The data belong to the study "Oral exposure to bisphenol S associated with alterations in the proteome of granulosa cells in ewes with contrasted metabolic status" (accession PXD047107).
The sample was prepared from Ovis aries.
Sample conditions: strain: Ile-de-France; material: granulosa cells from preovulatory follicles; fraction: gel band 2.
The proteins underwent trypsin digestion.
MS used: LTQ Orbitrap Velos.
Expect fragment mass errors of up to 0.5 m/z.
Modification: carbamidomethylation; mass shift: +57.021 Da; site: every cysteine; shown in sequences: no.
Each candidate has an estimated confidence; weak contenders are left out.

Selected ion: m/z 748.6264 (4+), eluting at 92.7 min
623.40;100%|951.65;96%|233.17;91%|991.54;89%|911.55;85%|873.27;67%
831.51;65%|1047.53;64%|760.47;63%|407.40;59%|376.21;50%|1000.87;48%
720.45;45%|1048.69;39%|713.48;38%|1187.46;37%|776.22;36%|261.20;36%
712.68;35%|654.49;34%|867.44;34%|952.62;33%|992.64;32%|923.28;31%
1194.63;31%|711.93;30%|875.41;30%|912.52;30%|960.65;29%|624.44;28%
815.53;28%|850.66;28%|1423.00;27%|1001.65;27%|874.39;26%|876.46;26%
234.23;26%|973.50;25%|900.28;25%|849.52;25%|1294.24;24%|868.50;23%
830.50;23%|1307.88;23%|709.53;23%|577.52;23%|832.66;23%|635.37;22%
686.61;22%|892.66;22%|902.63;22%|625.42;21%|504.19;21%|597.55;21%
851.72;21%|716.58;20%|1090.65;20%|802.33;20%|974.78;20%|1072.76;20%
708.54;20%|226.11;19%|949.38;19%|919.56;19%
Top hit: FIN[+0.9840]DKDASVVGFFKDLFSEAHSEFLK
Estimated confidence: 0.85
Also possible: none of these (confidence 0.15)
Modified residues: deamidation on N3 | Elemental formula: C140H203N31O42 | Theoretical neutral mass: 2990.4702 Da | Intensity explained: 58% | Cleavages seen: 18 of 25 | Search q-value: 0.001 | Observed mass: 2990.476 Da | Order not shown by the fragments: D4-K5, D6-V9, S22-E23, F24-K26
Fragment assignments: 407.40: y3, 623.40: y5, 760.47: y6, 831.51: y7, 960.65: y8, 1047.53: y9, 1194.63: y10, 654.49: y11^2, 711.93: y12^2, 776.22: y13^2, 849.52: y14^2, 923.28: y15^2, 951.65: y16^2, 1000.87: y17^2, 1187.46: y21^2, 1423.00: y25^2, 261.20: b2, 376.21: b3, 991.54: b9, 1090.65: b10, 875.41: b8-17, 233.17: a2, 911.55: b24^3 or y24^3, 624.44: y5 isotope, 832.66: y7 isotope, 992.64: b9 isotope, 1048.69: y9 isotope